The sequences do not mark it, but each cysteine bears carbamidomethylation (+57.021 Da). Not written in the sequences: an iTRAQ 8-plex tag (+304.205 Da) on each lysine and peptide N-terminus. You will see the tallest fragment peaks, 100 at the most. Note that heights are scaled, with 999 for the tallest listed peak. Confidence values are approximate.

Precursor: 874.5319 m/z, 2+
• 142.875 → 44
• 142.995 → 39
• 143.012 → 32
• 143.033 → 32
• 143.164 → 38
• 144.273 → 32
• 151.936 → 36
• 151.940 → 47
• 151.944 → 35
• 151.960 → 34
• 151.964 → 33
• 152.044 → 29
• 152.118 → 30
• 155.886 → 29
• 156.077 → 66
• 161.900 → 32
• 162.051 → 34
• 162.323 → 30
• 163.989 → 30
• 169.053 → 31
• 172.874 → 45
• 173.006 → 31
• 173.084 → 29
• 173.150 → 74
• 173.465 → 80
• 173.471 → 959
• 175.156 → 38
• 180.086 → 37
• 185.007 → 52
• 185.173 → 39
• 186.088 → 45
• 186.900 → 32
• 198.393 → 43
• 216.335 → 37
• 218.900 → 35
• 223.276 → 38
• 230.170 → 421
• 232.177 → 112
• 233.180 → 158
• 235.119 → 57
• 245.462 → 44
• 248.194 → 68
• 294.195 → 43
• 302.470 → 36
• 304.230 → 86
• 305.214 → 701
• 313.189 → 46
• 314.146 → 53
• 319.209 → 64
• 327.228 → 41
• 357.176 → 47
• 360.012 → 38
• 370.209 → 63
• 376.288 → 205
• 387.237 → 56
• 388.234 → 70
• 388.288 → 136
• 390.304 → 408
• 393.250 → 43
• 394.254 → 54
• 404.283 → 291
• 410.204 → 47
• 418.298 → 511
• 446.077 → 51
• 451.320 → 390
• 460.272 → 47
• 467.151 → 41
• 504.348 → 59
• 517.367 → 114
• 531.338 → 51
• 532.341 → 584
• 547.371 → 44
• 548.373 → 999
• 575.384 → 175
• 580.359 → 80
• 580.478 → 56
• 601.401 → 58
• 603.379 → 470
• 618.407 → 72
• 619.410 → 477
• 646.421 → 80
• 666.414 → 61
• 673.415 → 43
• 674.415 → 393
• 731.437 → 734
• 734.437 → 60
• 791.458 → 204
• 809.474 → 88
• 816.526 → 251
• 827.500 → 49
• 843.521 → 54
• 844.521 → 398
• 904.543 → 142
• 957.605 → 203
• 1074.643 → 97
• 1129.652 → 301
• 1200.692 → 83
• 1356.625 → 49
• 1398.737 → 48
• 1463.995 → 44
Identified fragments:
451.320 → y1
548.373 → y2
619.410 → y3
734.437 → y4
791.458 → y5
904.543 → y6
1074.643 → y8
418.298 → b1
532.341 → b2
603.379 → b3
674.415 → b4
731.437 → b5
844.521 → b6
957.605 → b7
1129.652 → b9
1200.692 → b10
601.401 → y3-H2O
827.500 → b6-NH3
390.304 → a1
504.348 → a2
575.384 → a3
646.421 → a4
816.526 → a6
186.088 → int. NA
313.189 → int. AAGL
314.146 → int. NAAG
357.176 → int. IGDA
305.214 → intact tag
Top hit: LNAAGLIGDAPK 99%
Monoisotopic mass: 1747.0453 Da
Intensity explained: 60%
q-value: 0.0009
Source protein: D-2-hydroxyglutarate--pyruvate transhydrogenase DLD3 (DLD3, P39976)
Neutral mass: 1747.049 Da

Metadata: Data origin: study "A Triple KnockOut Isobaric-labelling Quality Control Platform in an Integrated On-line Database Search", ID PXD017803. Species sampled: Saccharomyces cerevisiae. Proteolysis: trypsin. Peptides were fragmented with HCD.